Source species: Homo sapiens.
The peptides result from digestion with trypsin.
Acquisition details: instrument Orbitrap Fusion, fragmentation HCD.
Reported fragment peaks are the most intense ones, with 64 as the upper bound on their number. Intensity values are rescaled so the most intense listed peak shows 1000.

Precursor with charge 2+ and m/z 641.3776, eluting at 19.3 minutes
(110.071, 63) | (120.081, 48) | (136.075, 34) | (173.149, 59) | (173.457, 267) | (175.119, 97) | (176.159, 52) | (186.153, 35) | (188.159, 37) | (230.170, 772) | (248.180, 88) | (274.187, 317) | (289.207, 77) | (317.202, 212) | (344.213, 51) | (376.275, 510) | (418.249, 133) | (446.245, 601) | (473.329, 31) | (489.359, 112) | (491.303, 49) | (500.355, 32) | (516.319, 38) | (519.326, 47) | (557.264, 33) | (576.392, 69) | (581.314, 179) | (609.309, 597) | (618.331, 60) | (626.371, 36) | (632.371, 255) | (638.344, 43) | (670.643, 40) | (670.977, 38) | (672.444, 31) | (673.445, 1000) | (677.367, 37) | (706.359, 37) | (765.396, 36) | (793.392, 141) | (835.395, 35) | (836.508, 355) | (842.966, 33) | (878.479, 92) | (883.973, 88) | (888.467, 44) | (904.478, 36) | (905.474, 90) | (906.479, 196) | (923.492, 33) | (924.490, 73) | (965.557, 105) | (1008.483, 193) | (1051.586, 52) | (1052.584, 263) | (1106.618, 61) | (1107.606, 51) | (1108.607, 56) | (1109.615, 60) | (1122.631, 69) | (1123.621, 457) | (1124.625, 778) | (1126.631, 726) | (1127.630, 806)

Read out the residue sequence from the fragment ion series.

The uncharged mass of the precursor at m/z 641.3776 (2+) is 1280.741 Da.

y ladder, starting at 19.018 for water plus a proton, read from the C-terminus:
y1 376.275: +357.257 = K(+229.16)
y2 489.359: +113.084 = L/I
y3 576.392: +87.033 = S
y4 673.445: +97.053 = P
y5 836.508: +163.063 = Y
y6 965.557: +129.049 = E
Mass difference, last y ion to MH+: 316.19 = S with the terminal +229.16

Starting from a proton (1.007), the b series reads from the N-terminus:
b1 317.202: +316.195 = S with the terminal +229.16
b2 446.245: +129.043 = E
b3 609.309: +163.064 = Y
b4 706.359: +97.050 = P
b5 793.392: +87.033 = S
b6 906.479: +113.087 = L/I
Subtract the last b ion from the whole peptide (MH+, less water): 357.26 = K(+229.16)

Result: [TMT6plex]-SEYPSIK[TMT6plex], 1280.738 Da (calculated). The steps do not tell L from I, so the letters chosen there are not shown by the ladders.

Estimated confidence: firm
Assignments: 673.445 -> y4; 230.170 -> intact tag; 446.245 -> b2; 609.309 -> b3; 376.275 -> y1; 836.508 -> y5; 632.371 -> parent-H2O++; 317.202 -> b1; 906.479 -> b6; 581.314 -> a3; 793.392 -> b5; 418.249 -> a2; 489.359 -> y2; 965.557 -> y6; 878.479 -> a6; 289.207 -> a1; 576.392 -> y3; 888.467 -> b6-H2O; 706.359 -> b4; 765.396 -> a5; 136.075 -> imm Y